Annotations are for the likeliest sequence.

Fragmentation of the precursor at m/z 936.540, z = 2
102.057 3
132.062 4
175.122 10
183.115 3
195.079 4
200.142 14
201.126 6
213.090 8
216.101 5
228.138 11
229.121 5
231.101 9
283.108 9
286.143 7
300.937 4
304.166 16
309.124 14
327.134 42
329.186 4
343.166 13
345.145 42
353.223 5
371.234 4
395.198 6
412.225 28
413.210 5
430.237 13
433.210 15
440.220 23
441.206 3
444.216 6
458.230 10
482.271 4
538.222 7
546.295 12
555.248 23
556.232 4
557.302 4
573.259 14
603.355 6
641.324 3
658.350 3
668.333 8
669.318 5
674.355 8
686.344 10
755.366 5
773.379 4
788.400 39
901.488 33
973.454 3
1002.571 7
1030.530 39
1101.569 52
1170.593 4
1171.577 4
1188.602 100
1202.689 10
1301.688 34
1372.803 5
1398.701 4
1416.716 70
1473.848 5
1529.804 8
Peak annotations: a1 at 102.057, a2 at 201.126, b2 at 229.121, b3 at 286.143, y3-NH3 at 371.234, b5-H2O at 482.271, b6 at 557.302, y6 at 603.355, y10 at 1002.571, y12 at 1202.689, y14 at 1372.803, y15 at 1473.848
Matches:
  EVGITGITVTNALGTGLQK (90%)
Theoretical neutral mass: 1871.0364 Da
Matched intensity: 7%
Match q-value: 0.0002
From protein: Nitrogen-regulated PII-like regulator protein (glnK, A0A1D2LXF0)
Precursor neutral mass: 1871.065 Da
Stretches of unproven order: E1-V2, T8-V9, T10-L13, G14-K19
Probably co-isolated: ETNIDLSAEINQLEER, 2+, precursor 937.47. Ions: y1 at 175.122, b2 at 231.101, y2 at 304.166, b3 at 345.145, y3 at 433.210, b4 at 458.230, y4 at 546.295, b5 at 573.259, y5 at 674.355, b6 at 686.344, b7 at 773.379, y6 at 788.400, y7 at 901.488, y8 at 1030.530, y9 at 1101.569, y10 at 1188.602, y11 at 1301.688, y12 at 1416.716, y13 at 1529.804

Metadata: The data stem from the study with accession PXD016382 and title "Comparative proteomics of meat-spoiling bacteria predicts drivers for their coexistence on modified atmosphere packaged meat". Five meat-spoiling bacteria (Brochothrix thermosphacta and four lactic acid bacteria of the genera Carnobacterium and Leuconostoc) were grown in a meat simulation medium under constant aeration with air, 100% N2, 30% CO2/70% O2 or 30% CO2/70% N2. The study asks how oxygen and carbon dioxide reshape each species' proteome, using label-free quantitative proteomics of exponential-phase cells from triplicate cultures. Conditions of this sample: material: bacterial cells; medium: meat simulation medium; time: exponential growth phase. The proteins had been digested by trypsin. Recorded with HCD fragmentation (instrument: Q Exactive HF-X).